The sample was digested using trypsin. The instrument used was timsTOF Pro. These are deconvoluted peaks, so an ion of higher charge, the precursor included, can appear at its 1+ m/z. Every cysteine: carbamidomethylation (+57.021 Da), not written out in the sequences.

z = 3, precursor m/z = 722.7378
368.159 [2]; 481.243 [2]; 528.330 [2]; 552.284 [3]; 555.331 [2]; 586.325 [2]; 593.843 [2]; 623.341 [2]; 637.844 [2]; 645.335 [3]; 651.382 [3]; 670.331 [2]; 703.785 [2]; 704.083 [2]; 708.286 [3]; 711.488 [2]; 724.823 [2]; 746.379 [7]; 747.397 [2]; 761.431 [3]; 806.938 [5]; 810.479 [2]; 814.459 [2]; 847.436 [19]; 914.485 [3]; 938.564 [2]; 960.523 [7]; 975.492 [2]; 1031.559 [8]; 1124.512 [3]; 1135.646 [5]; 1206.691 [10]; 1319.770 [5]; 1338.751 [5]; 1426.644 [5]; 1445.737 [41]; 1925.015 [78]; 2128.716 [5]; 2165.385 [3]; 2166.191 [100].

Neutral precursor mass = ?
Result 2165.192 Da; calc: (m/z − 1.00728) × 3.

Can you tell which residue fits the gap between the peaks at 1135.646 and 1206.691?
A gap of 71.045 fits alanine (A), residue mass 71.037.

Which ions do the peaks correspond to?
precursor at 2166.191 | y17 at 1925.015 | y7 at 847.436 | b11 at 1206.691 | y9 at 1031.559 | y8 at 960.523 | y6 at 746.379 | b12 at 1319.770 | b10 at 1135.646 | y14²⁺ at 806.938 | y5 at 645.335 | y16²⁺ at 914.485 | b14²⁺ at 761.431 | b6 at 651.382 | y10²⁺ at 623.341 | PTNPA internal at 481.243

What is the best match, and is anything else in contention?
LKPTNPAAQK[hydroxyisobutyryl]ALTTPTHYK
Chance of being right: 90%